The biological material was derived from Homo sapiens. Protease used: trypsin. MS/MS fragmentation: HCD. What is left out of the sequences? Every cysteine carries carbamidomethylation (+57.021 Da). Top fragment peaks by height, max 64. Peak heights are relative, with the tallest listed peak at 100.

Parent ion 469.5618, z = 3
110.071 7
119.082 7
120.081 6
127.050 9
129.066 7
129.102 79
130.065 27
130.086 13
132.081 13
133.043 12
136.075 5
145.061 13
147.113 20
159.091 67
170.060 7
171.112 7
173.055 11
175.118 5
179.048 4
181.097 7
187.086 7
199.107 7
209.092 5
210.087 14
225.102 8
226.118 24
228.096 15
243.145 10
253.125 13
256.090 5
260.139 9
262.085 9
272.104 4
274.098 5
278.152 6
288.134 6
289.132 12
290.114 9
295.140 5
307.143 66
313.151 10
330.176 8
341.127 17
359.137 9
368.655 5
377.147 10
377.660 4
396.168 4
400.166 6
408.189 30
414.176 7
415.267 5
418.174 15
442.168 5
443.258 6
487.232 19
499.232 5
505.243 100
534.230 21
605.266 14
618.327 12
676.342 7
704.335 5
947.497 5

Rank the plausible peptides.
DGTWSNKIPTCK (very high)

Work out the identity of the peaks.
y1-H2O = 129.102; y1-NH3 = 130.086; imm C(cam) = 133.043; a2 = 145.061; y1 = 147.113; imm W = 159.091; internal PT-CO = 171.112; b2 = 173.055; internal PT-H2O = 181.097; internal PT = 199.107; internal NK = 243.145; y4^2 = 253.125; b3-H2O = 256.090; internal TW-CO = 260.139; internal TC = 262.085; internal TW = 288.134; y2-H2O = 289.132; y2-NH3 = 290.114; y2 = 307.143; internal SNK = 330.176; internal PTC-H2O = 341.127; internal PTC = 359.137; y3 = 408.189; b4-H2O = 442.168; internal SNKI = 443.258; y4-H2O = 487.232; y4 = 505.243; y5 = 618.327; y8 = 947.497

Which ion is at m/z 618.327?
m/z 618.327 is labelled y5, which refers to the last 5 residues (IPTCK), charge 1+.